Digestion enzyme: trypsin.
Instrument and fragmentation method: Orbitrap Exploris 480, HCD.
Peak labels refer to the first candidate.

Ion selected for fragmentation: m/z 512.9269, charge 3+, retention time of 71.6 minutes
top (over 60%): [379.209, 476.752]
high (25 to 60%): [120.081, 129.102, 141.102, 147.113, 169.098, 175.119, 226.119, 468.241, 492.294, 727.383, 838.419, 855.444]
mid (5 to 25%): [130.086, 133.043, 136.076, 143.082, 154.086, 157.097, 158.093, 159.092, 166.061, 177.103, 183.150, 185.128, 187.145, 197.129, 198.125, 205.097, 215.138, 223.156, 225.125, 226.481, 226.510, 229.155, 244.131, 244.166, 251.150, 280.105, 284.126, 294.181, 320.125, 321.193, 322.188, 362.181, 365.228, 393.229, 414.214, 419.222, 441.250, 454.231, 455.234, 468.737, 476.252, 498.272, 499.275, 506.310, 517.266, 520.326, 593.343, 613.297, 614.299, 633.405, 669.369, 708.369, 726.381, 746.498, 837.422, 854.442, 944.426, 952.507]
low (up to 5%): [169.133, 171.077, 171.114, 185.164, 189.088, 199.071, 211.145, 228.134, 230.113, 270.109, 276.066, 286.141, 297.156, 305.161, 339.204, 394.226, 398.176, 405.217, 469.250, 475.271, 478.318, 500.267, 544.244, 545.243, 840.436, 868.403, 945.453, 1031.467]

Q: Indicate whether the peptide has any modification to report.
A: Yes. Reportable: carbamidomethylation on C7.

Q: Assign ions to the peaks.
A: 175.12 y1, 322.19 y2, 379.21 y3, 492.29 y4, 593.34 y5, 708.37 y6, 868.40 y7, 1031.47 y8, 143.08 b2, 393.23 b4, 506.31 b5, 669.37 b6, 944.43 b8, 158.09 y1-NH3, 305.16 y2-NH3, 362.18 y3-NH3, 475.27 y4-NH3, 365.23 a4, 478.32 a5, 414.21 internal HLY, 120.08 imm F, 133.04 imm C(cam), 136.08 imm Y

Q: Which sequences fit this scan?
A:
  AAIHLYC[Carbamidomethyl]DTLGFR (99%)
Probable second peptide in the scan: APQLDGFFK [z=2] - 147.11 y1, 169.10 b2, 294.18 y2, 297.16 b3, 441.25 y3, 498.27 y4, 613.30 y5, 726.38 y6, 854.44 y7